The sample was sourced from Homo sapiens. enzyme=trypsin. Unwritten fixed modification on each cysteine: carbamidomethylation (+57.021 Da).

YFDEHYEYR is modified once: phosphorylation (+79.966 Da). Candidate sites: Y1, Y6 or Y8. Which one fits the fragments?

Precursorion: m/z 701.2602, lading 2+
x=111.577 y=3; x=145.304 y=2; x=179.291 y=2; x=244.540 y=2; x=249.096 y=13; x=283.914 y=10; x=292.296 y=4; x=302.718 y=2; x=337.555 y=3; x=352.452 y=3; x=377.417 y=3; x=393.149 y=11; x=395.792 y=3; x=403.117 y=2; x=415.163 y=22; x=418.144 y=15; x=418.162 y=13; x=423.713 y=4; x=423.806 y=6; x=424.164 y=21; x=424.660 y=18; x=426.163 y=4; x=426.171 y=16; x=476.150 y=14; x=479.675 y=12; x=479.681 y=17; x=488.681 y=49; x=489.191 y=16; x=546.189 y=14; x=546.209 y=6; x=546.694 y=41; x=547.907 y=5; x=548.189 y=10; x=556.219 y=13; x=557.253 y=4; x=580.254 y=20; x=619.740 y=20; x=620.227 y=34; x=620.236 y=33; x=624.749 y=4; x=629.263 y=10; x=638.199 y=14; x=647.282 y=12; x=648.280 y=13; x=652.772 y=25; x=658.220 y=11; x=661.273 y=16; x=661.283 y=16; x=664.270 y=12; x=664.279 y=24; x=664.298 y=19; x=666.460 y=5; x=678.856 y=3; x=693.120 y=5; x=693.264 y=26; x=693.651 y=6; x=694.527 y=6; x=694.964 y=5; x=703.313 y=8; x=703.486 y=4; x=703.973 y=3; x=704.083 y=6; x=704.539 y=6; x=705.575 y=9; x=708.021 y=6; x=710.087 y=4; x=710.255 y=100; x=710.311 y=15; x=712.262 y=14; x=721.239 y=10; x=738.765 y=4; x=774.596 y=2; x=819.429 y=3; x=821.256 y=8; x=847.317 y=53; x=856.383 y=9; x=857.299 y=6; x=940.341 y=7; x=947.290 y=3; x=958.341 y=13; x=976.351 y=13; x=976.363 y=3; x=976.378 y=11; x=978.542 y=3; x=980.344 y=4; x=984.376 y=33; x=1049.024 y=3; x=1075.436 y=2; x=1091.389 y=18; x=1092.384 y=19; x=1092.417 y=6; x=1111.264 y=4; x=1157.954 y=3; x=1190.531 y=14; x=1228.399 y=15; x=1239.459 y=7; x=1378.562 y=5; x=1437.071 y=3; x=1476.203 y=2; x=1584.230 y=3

The signal assigned to y2 at 418.144 and b7 at 984.376 is compatible with Y8 and not with Y6. y6^2 at 488.681, y4 at 710.255 and y5 at 847.317: consistent with Y8, not with Y1. Site = Y8; peptide = YFDEHYEY(+79.97)R.

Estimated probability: 98%
Annotation:
y2: 418.144
y5^2: 424.164
b3: 426.163
y6-H2O^2: 479.675
y6^2: 488.681
y7^2: 546.189
y8^2: 619.740
y4: 710.255
y5: 847.317
y6-H2O: 958.341
y6: 976.351
b7: 984.376
y7: 1091.389
y7 isotope: 1092.384